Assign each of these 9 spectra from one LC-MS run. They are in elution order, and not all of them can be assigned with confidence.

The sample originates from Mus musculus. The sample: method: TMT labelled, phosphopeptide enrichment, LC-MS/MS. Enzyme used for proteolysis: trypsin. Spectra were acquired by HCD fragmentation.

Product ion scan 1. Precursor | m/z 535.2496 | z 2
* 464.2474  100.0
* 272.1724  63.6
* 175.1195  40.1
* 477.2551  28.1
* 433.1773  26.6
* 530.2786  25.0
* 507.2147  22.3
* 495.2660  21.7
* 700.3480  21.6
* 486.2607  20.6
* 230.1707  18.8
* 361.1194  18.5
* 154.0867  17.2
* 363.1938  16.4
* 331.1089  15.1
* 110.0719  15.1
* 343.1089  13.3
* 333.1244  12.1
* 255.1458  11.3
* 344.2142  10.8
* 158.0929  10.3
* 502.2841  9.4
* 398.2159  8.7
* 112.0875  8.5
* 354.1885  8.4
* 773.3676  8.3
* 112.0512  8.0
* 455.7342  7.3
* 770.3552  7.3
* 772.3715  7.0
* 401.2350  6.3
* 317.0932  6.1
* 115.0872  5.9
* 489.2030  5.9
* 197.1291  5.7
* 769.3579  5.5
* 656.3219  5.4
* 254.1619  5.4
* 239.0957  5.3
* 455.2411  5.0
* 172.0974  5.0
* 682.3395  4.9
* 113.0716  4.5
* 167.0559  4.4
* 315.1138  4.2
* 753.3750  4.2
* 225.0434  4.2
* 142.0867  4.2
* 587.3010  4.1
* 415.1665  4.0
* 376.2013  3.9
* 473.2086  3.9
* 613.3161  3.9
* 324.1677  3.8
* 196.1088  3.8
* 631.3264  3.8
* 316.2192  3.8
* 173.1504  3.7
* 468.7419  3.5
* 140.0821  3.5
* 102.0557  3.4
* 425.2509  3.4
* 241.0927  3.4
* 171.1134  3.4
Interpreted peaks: 175.1195 = y1, 272.1724 = y2, 344.2142 = b1, 401.2350 = b2, 530.2786 = b3, 631.3264 = b4, 158.0929 = y1-NH3, 254.1619 = y2-H2O, 255.1458 = y2-NH3, 613.3161 = b4-H2O, 700.3480 = b5-H3PO4, 316.2192 = a1, 502.2841 = a3, 486.2607 = precursor-H3PO4^2, 102.0557 = Imm-E, 112.0875 = Imm-R-NH3, 230.1707 = cleaved tag
Proposed peptides:
* [+229.1629]-NGETS[+79.9663]PR	0.99
Mods: a TMT 6/10/11-plex tag on the N-terminus and phosphorylation on S5 | Chemical formula: C37[13C]4H70N12[15N]O18P | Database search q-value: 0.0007 | Measured neutral mass: 1068.485 Da

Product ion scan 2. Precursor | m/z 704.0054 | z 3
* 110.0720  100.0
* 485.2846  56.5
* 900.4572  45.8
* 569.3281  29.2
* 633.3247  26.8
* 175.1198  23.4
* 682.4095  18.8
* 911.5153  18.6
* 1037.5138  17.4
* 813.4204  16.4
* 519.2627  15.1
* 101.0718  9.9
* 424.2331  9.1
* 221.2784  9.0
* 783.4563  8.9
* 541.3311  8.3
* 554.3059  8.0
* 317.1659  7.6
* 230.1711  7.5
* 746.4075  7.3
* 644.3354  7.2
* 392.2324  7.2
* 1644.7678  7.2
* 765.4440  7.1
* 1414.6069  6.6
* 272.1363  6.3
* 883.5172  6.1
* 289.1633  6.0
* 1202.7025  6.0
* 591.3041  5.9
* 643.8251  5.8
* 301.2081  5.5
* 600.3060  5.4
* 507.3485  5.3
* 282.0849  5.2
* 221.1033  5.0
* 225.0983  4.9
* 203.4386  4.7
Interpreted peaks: 175.1198 = y1, 289.1633 = y2, 485.2846 = y4, 301.2081 = b1, 633.3247 = b5, 746.4075 = b6, 600.3060 = b10^2, 643.8251 = b11^2, 272.1363 = y2-NH3, 554.3059 = y5-H3PO4, 813.4204 = y8-H3PO4, 900.4572 = y9-H3PO4, 1037.5138 = y10-H3PO4, 519.2627 = y10-H3PO4^2, 569.3281 = b5-CH4SO, 682.4095 = b6-CH4SO, 783.4563 = b7-CH4SO, 911.5153 = b8-CH4SO, 591.3041 = b10-H2O^2, 225.0983 = internal HS, 101.0718 = Imm-Q, 110.0720 = Imm-H, 230.1711 = cleaved tag
Proposed peptides:
* [+229.1629]-AGAGM[+15.9949]ITQHSSTAS[+79.9663]PVNR	0.98
Mods: a TMT 6/10/11-plex tag on the N-terminus, oxidation on M5 and phosphorylation on S14 | Chemical formula: C80[13C]4H142N26[15N]O32PS | Measured neutral mass: 2108.994 Da

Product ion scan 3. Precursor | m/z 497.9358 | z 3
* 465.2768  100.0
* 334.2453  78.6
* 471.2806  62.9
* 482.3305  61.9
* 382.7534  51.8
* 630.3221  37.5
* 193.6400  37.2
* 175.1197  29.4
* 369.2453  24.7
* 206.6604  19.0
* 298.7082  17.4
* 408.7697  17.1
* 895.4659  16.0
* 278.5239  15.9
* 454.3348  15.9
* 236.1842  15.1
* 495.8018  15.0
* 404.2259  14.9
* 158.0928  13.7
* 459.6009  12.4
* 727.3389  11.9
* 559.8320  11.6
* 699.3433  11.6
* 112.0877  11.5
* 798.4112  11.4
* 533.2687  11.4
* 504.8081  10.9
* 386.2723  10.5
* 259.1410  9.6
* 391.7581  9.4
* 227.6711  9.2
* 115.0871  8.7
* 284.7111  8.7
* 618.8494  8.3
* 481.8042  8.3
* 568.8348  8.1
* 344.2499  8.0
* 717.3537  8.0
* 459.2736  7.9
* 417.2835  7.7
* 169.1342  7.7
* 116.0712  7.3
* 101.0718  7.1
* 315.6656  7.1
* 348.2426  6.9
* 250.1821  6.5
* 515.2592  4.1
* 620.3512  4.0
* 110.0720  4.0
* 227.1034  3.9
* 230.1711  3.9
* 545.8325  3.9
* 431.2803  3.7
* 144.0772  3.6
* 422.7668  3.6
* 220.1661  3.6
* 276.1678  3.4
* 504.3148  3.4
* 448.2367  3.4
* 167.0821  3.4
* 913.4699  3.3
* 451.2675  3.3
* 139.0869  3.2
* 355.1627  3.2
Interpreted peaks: 175.1197 = y1, 276.1678 = y2, 404.2259 = y3, 533.2687 = y4, 630.3221 = y5, 315.6656 = y5^2, 386.2723 = b1, 193.6400 = b1^2, 250.1821 = b2^2, 298.7082 = b3^2, 348.2426 = b4^2, 158.0928 = y1-NH3, 259.1410 = y2-NH3, 515.2592 = y4-H2O, 699.3433 = y6-H3PO4, 798.4112 = y7-H3PO4, 895.4659 = y8-H3PO4, 448.2367 = y8-H3PO4^2, 482.3305 = b2-NH3, 382.7534 = b5-H3PO4^2, 431.2803 = b6-H3PO4^2, 495.8018 = b7-H3PO4^2, 559.8320 = b8-H3PO4^2, 465.2768 = precursor-H3PO4^3, 227.1034 = internal PE, 355.1627 = internal PEQ, 101.0718 = Imm-Q, 112.0877 = Imm-R-NH3, 230.1711 = cleaved tag
Proposed peptides:
* [+229.1629]-RIPVS[+79.9663]PEQTR	0.99
Mods: a TMT 6/10/11-plex tag on the N-terminus and phosphorylation on S5 | Chemical formula: C58[13C]4H108N18[15N]O21P | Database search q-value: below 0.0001 | Measured neutral mass: 1490.786 Da

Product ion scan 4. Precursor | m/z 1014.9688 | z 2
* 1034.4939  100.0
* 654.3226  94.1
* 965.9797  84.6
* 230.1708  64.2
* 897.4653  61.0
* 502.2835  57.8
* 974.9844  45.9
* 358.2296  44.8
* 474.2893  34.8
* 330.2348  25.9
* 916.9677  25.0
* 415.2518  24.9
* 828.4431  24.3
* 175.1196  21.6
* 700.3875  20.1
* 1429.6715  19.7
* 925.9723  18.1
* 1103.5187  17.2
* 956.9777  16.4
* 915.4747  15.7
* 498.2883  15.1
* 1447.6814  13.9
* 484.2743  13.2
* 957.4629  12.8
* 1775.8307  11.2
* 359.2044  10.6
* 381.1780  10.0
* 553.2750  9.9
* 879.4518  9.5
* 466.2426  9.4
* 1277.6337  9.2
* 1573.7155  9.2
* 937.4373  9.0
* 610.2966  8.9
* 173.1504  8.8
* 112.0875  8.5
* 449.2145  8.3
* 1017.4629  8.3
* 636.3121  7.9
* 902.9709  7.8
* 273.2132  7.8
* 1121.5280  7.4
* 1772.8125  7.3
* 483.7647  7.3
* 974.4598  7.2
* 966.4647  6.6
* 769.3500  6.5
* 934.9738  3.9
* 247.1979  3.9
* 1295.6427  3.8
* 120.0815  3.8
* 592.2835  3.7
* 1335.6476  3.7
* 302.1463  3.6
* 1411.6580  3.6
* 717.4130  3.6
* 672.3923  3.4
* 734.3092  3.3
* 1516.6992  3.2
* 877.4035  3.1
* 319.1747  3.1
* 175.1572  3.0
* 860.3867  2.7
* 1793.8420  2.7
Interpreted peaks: 175.1196 = y1, 319.1747 = y3, 466.2426 = y4, 553.2750 = y5, 654.3226 = y6, 769.3500 = y7, 937.4373 = y9, 1034.4939 = y10, 358.2296 = b1, 415.2518 = b2, 502.2835 = b3, 700.3875 = b5, 828.4431 = b6, 302.1463 = y3-NH3, 449.2145 = y4-NH3, 636.3121 = y6-H2O, 1017.4629 = y10-NH3, 1103.5187 = y11-H3PO4, 1429.6715 = y14-H3PO4, 1516.6992 = y15-H3PO4, 484.2743 = b3-H2O, 897.4653 = b7-H3PO4, 1277.6337 = b11-H3PO4, 330.2348 = a1, 474.2893 = a3, 672.3923 = a5, 965.9797 = precursor-H3PO4^2, 381.1780 = internal PPAD, 112.0875 = Imm-R-NH3, 120.0815 = Imm-F, 230.1708 = cleaved tag
Proposed peptides:
* [+229.1629]-QGSPTQS[+79.9663]PPADTSFGSR	0.99
Mods: a TMT 6/10/11-plex tag on the N-terminus and phosphorylation on S7 | Chemical formula: C79[13C]4H131N23[15N]O33P | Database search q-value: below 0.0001 | Measured neutral mass: 2027.923 Da

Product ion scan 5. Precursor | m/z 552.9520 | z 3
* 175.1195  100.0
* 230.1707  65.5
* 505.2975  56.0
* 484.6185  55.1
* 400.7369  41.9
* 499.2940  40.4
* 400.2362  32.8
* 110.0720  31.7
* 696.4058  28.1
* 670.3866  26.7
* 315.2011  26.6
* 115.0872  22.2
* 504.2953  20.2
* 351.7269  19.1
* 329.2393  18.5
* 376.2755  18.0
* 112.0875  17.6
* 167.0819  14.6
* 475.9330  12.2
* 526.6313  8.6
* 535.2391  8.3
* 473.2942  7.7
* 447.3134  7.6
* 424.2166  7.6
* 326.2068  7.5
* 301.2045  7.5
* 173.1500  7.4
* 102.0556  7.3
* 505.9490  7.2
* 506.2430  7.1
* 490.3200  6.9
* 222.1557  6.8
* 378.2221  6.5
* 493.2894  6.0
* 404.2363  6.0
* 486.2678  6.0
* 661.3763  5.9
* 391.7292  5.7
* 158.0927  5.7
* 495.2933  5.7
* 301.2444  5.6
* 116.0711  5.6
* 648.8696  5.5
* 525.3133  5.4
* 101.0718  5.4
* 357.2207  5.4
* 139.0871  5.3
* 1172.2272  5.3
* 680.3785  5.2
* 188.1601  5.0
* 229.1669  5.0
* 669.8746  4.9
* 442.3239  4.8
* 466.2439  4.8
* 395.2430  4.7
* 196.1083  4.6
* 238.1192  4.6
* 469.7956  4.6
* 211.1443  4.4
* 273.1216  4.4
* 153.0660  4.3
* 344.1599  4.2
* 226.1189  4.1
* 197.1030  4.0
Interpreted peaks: 175.1195 = y1, 329.2393 = b1, 473.2942 = b3, 315.2011 = b4^2, 158.0927 = y1-NH3, 273.1216 = y2-NH3, 486.2678 = y4-CH4SO, 696.4058 = y6-CH4SO, 400.2362 = b6-H3PO4^2, 505.2975 = b8-H3PO4^2, 301.2444 = a1, 112.0875 = Imm-R-NH3, 230.1707 = cleaved tag
Proposed peptides:
* [+229.1629]-VSGRTS[+79.9663]PLM[+15.9949]LDR	0.80
* [+229.1629]-VSGRT[+79.9663]SPLM[+15.9949]LDR	0.15
Too few site-determining ions to place the modification firmly.
Measured neutral mass: 1655.834 Da

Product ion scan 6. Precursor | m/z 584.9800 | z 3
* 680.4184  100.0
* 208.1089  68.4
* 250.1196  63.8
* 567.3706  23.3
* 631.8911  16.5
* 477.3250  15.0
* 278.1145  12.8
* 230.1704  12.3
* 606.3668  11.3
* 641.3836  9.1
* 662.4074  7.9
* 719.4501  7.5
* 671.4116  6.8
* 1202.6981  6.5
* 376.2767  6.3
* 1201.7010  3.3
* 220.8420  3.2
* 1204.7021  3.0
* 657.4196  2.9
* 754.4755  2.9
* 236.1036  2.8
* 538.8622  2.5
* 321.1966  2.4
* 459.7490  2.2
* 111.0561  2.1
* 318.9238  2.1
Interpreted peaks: 376.2767 = y1, 477.3250 = y2, 606.3668 = y3, 719.4501 = y4, 538.8622 = y5^2, 567.3706 = y6^2, 631.8911 = y7^2, 680.4184 = y8^2, 671.4116 = y8-H2O^2, 641.3836 = internal PEGK[+229.1629], 657.4196 = internal EGK[+229.1629]L, 230.1704 = cleaved tag
Proposed peptides:
* [+42.0106]-SS[+79.9663]PPEGK[+229.1629]LETK[+229.1629]	0.85
* [+42.0106]-S[+79.9663]SPPEGK[+229.1629]LETK[+229.1629]	0.10
Too few site-determining ions to place the modification firmly.
Mods: acetylation on the N-terminus, phosphorylation on S2, a TMT 6/10/11-plex tag on K7 and a TMT 6/10/11-plex tag on K11 | Chemical formula: C68[13C]8H128N15[15N]2O27P | Measured neutral mass: 1751.918 Da

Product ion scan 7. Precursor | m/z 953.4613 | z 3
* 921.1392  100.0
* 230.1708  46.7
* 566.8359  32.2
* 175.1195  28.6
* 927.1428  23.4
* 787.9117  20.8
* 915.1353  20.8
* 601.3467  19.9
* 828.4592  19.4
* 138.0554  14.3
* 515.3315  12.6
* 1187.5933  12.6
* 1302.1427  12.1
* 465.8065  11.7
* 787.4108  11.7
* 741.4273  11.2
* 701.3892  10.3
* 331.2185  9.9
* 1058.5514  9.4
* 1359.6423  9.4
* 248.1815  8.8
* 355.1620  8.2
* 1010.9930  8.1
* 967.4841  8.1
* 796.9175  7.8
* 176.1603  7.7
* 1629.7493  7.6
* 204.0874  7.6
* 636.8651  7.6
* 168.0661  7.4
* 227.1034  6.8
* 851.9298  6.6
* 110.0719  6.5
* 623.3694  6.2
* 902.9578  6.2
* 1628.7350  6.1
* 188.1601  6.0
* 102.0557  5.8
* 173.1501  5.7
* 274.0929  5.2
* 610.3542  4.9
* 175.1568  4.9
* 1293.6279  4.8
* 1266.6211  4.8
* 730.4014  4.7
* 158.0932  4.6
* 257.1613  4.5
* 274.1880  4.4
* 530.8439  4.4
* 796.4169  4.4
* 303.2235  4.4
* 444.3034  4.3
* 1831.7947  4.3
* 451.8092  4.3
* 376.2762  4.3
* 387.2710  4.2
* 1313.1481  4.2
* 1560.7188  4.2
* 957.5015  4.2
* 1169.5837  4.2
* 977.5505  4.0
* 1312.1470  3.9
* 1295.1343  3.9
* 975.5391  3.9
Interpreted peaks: 175.1195 = y1, 274.1880 = y2, 387.2710 = y3, 515.3315 = y4, 741.4273 = y6, 828.4592 = y7, 957.5015 = y8, 1058.5514 = y9, 1187.5933 = y10, 1359.6423 = y12, 331.2185 = b1, 444.3034 = b2, 465.8065 = b4^2, 566.8359 = b6^2, 158.0932 = y1-NH3, 257.1613 = y2-NH3, 1169.5837 = y10-H2O, 1628.7350 = y15-H3PO4, 601.3467 = b7-H3PO4^2, 636.8651 = b8-H3PO4^2, 701.3892 = b9-H3PO4^2, 787.4108 = b11-H3PO4^2, 851.9298 = b12-H3PO4^2, 303.2235 = a1, 355.1620 = internal PEQ, 102.0557 = Imm-E, 230.1708 = cleaved tag, 787.9117 = b11-H3PO4^2 isotope, 1629.7493 = y15-H3PO4 isotope
Proposed peptides:
* [+229.1629]-TLK[+229.1629]ESDS[+79.9663]AEGDETESPEQLVR	0.98
Mods: a TMT 6/10/11-plex tag on the N-terminus, a TMT 6/10/11-plex tag on K3 and phosphorylation on S7 | Chemical formula: C110[13C]8H195N28[15N]2O49P | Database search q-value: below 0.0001 | Measured neutral mass: 2857.362 Da

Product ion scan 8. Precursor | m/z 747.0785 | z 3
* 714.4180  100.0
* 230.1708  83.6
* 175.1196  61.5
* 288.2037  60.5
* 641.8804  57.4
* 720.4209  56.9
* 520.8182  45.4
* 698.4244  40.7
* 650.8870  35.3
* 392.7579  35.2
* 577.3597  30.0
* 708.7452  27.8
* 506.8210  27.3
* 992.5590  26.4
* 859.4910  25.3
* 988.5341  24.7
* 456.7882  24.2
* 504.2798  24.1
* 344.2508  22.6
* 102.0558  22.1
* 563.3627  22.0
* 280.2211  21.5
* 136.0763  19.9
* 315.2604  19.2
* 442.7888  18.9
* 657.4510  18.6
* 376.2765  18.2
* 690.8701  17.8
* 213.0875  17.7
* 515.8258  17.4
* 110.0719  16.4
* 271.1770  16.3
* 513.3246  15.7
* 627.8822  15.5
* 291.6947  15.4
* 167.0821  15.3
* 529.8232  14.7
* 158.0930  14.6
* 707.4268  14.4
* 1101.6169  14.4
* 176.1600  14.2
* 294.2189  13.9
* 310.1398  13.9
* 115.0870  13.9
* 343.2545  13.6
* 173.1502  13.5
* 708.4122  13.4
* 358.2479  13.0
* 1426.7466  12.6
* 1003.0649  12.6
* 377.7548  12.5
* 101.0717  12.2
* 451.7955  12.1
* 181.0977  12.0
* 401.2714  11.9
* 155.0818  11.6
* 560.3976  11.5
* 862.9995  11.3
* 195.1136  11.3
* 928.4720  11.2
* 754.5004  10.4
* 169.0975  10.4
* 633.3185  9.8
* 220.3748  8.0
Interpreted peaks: 175.1196 = y1, 288.2037 = y2, 504.2798 = y4, 633.3185 = y5, 859.4910 = y7, 988.5341 = y8, 1101.6169 = y9, 294.2189 = b1^2, 358.2479 = b2^2, 690.8701 = b7^2, 158.0930 = y1-NH3, 271.1770 = y2-NH3, 1426.7466 = y12-H3PO4, 392.7579 = b3-H3PO4^2, 456.7882 = b4-H3PO4^2, 520.8182 = b5-H3PO4^2, 577.3597 = b6-H3PO4^2, 641.8804 = b7-H3PO4^2, 698.4244 = b8-H3PO4^2, 862.9995 = b11-H3PO4^2, 714.4180 = precursor-H3PO4^3, 101.0717 = Imm-Q, 102.0558 = Imm-E, 230.1708 = cleaved tag
Proposed peptides:
* [+229.1629]-K[+229.1629]QS[+79.9663]QQLELLESELR	0.99
Mods: a TMT 6/10/11-plex tag on the N-terminus, a TMT 6/10/11-plex tag on K1 and phosphorylation on S3 | Chemical formula: C88[13C]8H166N23[15N]2O33P | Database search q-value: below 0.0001 | Measured neutral mass: 2238.214 Da

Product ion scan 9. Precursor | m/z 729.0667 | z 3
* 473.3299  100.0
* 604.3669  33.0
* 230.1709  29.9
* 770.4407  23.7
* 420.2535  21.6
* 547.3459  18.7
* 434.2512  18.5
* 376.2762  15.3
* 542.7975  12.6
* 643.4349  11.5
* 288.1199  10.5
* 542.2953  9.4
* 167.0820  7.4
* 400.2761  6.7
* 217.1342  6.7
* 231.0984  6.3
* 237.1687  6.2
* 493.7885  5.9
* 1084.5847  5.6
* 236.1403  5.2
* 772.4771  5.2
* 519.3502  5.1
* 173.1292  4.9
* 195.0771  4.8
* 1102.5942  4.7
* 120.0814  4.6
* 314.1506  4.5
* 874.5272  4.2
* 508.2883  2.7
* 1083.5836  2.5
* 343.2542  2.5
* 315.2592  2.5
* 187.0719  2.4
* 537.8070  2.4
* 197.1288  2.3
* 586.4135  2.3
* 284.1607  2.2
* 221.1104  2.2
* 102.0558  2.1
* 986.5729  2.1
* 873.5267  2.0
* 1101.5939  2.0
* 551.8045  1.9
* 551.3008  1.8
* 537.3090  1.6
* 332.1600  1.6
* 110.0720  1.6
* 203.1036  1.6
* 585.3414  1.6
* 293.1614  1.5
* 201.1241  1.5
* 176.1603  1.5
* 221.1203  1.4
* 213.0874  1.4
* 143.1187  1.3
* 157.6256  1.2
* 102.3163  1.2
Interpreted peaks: 376.2762 = y1, 473.3299 = y2, 237.1687 = y2^2, 586.4135 = y3, 643.4349 = y4, 772.4771 = y5, 873.5267 = y6, 343.2542 = b1, 400.2761 = b2, 547.3459 = b3, 604.3669 = b4, 770.4407 = b6-H3PO4, 1101.5939 = b9-H3PO4, 315.2592 = a1, 519.3502 = a3, 173.1292 = internal SL-CO, 187.0719 = internal EG, 201.1241 = internal SL, 203.1036 = internal TE-CO, 213.0874 = internal TE-H2O, 231.0984 = internal TE, 288.1199 = internal TEG, 314.1506 = internal PFS-H2O, 332.1600 = internal PFS, 102.0558 = Imm-E, 120.0814 = Imm-F, 230.1709 = cleaved tag
Proposed peptides:
* [+229.1629]-IGFGPS[+79.9663]PFSLTEGLPK[+229.1629]	0.98
Mods: a TMT 6/10/11-plex tag on the N-terminus, phosphorylation on S6 and a TMT 6/10/11-plex tag on K16 | Chemical formula: C94[13C]8H160N19[15N]2O29P | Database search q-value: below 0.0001 | Measured neutral mass: 2184.178 Da